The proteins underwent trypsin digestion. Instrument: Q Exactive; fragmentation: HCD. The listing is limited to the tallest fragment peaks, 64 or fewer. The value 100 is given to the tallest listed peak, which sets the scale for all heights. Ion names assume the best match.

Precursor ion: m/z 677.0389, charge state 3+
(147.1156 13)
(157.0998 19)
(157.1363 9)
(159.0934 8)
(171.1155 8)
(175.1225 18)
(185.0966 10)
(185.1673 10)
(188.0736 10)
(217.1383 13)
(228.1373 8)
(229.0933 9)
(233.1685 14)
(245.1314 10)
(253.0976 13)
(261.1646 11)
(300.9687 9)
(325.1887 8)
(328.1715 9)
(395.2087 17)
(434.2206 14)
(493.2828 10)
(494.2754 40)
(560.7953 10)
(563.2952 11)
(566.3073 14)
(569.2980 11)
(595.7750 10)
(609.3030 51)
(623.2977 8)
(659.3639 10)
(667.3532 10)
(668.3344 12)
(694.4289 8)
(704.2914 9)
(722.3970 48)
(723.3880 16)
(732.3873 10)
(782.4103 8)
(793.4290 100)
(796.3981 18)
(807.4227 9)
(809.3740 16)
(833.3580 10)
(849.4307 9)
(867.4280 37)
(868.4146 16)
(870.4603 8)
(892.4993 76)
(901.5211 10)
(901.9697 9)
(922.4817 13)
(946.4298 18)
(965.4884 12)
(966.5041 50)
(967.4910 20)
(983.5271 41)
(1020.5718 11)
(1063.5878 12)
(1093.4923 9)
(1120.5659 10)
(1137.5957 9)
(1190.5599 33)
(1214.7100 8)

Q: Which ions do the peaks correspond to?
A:
175.1225 → y_1
395.2087 → y_3
494.2754 → y_4
609.3030 → y_5
722.3970 → y_6
793.4290 → y_7
892.4993 → y_8
1063.5878 → y_9
732.3873 → y_13++
185.0966 → b_2
566.3073 → b_6
667.3532 → b_7
796.3981 → b_8
867.4280 → b_9
966.5041 → b_10
1137.5957 → b_11
569.2980 → b_11++
723.3880 → y_13-H2O++
849.4307 → b_9-H2O
1120.5659 → b_11-NH3
560.7953 → b_11-NH3++
157.0998 → a_2
171.1155 → int AV
228.1373 → int QV

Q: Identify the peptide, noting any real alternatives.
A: SPPGQVTEAVK(+43.01)VAIDVGYR
P(correct): 90%

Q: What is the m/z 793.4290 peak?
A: That peak, m/z 793.4290, is y_7: the last 7 residues (AIDVGYR), charge 1+.

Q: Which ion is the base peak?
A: Assignment for m/z 793.4290: y_7, i.e. the last 7 residues (AIDVGYR), charge 1+.

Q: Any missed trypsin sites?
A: None were missed.

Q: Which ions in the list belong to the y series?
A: y1, y3, y4, y5, y6, y7, y8, y9 and y13.